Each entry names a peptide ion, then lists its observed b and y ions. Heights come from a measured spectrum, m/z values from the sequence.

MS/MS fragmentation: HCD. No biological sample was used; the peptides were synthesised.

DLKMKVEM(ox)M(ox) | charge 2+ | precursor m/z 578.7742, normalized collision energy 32
[166.053] 100 [y(1)];
[229.118] 14 [b(2)];
[313.089] 33 [y(2)];
[357.213] 7 [b(3)];
[442.131] 8 [y(3)];
[464.719] 44 [y(7)++];
[488.254] 29 [b(4)];
[496.251] 4 [b(8)++];
[521.261] 28 [y(8)++];
[541.200] 9 [y(4)];
[616.349] 14 [b(5)];
[669.295] 27 [y(5)];
[715.417] 9 [b(6)];
[800.335] 69 [y(6)];
[844.460] 11 [b(7)];
[928.430] 29 [y(7)];
[991.495] 5 [b(8)]

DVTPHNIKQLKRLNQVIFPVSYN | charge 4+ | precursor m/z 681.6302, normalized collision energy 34
[133.061] 100 [y(1)];
[215.103] 20 [b(2)];
[296.124] 29 [y(2)];
[316.150] 9 [b(3)];
[383.156] 5 [y(3)];
[550.262] 2 [b(5)];
[579.277] 1 [y(5)];
[596.008] 6 [b(15)+++];
[629.030] 14 [b(16)+++];
[664.305] 3 [b(6)];
[666.725] 12 [b(17)+++];
[715.748] 13 [b(18)+++];
[748.099] 3 [b(19)+++];
[772.457] 1 [b(13)++];
[781.122] 1 [b(20)+++];
[829.478] 1 [b(14)++];
[893.508] 5 [b(15)++];
[905.484] 1 [b(8)];
[943.042] 12 [b(16)++];
[999.584] 18 [b(17)++];
[1073.118] 24 [b(18)++];
[1171.179] 1 [b(20)++];
[1214.695] 1 [b(21)++]

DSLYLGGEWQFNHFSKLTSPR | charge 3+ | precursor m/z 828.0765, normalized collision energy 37
[175.119] 89 [y(1)];
[203.066] 25 [b(2)];
[272.172] 27 [y(2)];
[316.150] 60 [b(3)];
[359.204] 27 [y(3)];
[460.251] 39 [y(4)];
[573.336] 23 [y(5)];
[788.462] 35 [y(7)];
[824.423] 37 [y(13)++];
[935.531] 59 [y(8)];
[945.966] 49 [y(16)++];
[1002.508] 38 [y(17)++];
[1072.590] 65 [y(9)];
[1186.633] 100 [y(10)];
[1333.701] 47 [y(11)]

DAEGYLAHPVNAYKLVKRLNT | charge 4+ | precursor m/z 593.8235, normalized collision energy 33
[120.066] 20 [y(1)];
[187.071] 45 [b(2)];
[316.114] 7 [b(3)];
[373.135] 2 [b(4)];
[422.274] 6 [y(7)++];
[486.322] 6 [y(8)++];
[503.294] 4 [y(4)];
[505.972] 5 [y(13)+++];
[551.658] 23 [y(14)+++];
[575.337] 12 [y(15)+++];
[613.032] 20 [y(16)+++];
[631.389] 12 [y(5)];
[660.393] 8 [y(11)++];
[667.386] 11 [y(17)+++];
[686.393] 54 [y(18)+++];
[709.928] 3 [y(12)++];
[729.408] 36 [y(19)+++];
[730.457] 15 [y(6)];
[753.087] 3 [y(20)+++];
[758.454] 100 [y(13)++];
[826.983] 24 [y(14)++];
[843.541] 18 [y(7)];
[862.502] 17 [y(15)++];
[919.044] 6 [y(16)++];
[971.636] 7 [y(8)]

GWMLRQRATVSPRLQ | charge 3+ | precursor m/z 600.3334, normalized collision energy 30
[147.076] 3 [y(1)];
[244.108] 1 [b(2)];
[260.160] 1 [y(2)];
[375.149] 1 [b(3)];
[464.750] 1 [b(7)++];
[513.314] 1 [y(4)];
[578.333] 1 [y(10)++];
[600.327] 100 [b(10)++];
[643.843] 1 [b(11)++];
[644.334] 1 [b(5)];
[800.462] 1 [y(7)];
[871.486] 1 [y(14)++];
[871.500] 1 [y(8)]

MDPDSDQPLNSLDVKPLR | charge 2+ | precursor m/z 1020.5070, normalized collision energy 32
[175.119] 16 [y(1)];
[247.075] 7 [b(2)];
[385.256] 53 [y(3)];
[459.154] 3 [b(4)];
[513.351] 22 [y(4)];
[546.186] 4 [b(5)];
[612.419] 37 [y(5)];
[626.375] 9 [y(11)++];
[661.213] 6 [b(6)];
[690.404] 5 [y(12)++];
[727.446] 16 [y(6)];
[789.272] 13 [b(7)];
[791.433] 6 [y(14)++];
[840.530] 5 [y(7)];
[897.473] 40 [y(16)++];
[927.562] 19 [y(8)];
[1041.605] 19 [y(9)];
[1154.689] 8 [y(10)];
[1251.742] 100 [y(11)];
[1379.801] 10 [y(12)];
[1494.828] 5 [y(13)];
[1581.859] 5 [y(14)]

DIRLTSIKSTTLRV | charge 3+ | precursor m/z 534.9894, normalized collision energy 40
[118.086] 5 [y(1)];
[229.118] 4 [b(2)];
[274.187] 3 [y(2)];
[300.179] 1 [b(5)++];
[343.695] 1 [b(6)++];
[385.219] 10 [b(3)];
[387.271] 6 [y(3)];
[402.751] 5 [y(7)++];
[488.319] 15 [y(4)];
[498.303] 4 [b(4)];
[507.801] 4 [b(9)++];
[589.367] 29 [y(5)];
[599.351] 10 [b(5)];
[676.399] 100 [y(6)];
[686.383] 55 [b(6)];
[687.925] 1 [y(12)++];
[799.467] 19 [b(7)];
[804.494] 23 [y(7)];
[917.578] 1 [y(8)];
[927.562] 4 [b(8)]

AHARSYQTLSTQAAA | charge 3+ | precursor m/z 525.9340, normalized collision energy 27
[161.092] 46 [y(2)];
[209.103] 5 [b(2)];
[232.129] 7 [y(3)];
[407.701] 5 [b(7)++];
[436.242] 3 [b(4)];
[458.225] 20 [b(8)++];
[514.767] 47 [b(9)++];
[558.283] 54 [b(10)++];
[608.807] 21 [b(11)++];
[672.836] 100 [b(12)++];
[686.337] 5 [b(6)];
[708.355] 95 [b(13)++];
[743.873] 5 [b(14)++];
[814.395] 4 [b(7)];
[915.443] 3 [b(8)];
[1028.527] 14 [b(9)];
[1115.559] 5 [b(10)];
[1216.607] 2 [b(11)]